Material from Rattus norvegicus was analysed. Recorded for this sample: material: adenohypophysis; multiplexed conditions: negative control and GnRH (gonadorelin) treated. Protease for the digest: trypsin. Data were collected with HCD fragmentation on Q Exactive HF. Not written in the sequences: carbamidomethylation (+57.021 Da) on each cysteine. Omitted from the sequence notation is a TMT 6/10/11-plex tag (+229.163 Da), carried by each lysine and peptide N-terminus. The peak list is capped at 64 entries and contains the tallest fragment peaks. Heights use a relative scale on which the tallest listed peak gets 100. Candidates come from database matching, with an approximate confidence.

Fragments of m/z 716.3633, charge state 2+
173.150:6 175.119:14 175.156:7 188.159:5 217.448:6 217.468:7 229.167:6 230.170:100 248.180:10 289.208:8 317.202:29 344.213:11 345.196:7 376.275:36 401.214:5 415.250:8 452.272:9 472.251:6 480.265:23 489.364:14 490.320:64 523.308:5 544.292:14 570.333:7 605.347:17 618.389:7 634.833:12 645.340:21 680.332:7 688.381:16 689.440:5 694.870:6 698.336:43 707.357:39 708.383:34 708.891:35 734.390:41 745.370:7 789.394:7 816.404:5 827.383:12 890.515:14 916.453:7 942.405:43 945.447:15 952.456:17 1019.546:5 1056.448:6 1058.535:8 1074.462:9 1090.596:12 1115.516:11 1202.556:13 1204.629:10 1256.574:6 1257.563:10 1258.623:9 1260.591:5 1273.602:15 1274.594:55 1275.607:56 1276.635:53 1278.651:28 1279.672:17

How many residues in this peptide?
7 residues in total.

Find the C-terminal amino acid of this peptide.
Lysine, i.e. K.

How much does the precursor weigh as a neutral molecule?
1430.712 Da, which is the difference m/z − 1.00728 multiplied by 2.

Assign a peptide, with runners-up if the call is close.
SYW[Dioxidation]EDNK (90%)

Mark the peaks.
{"376.275": "y1 +K", "490.320": "y2 +N", "605.347": "y3 +D", "734.390": "y4 +E", "952.456": "y5 +W[Dioxidation]", "1115.516": "y6 +Y", "317.202": "b1 +S", "480.265": "b2 +Y", "698.336": "b3 +W[Dioxidation]", "827.383": "b4 +E", "942.405": "b5 +D", "1056.448": "b6 +N", "680.332": "b3-H2O", "289.208": "a1", "452.272": "a2", "707.357": "precursor-H2O++", "230.170": "intact tag"}

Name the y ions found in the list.
y1, y2, y3, y4, y5 and y6.

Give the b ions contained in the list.
b1, b2, b3, b4, b5 and b6.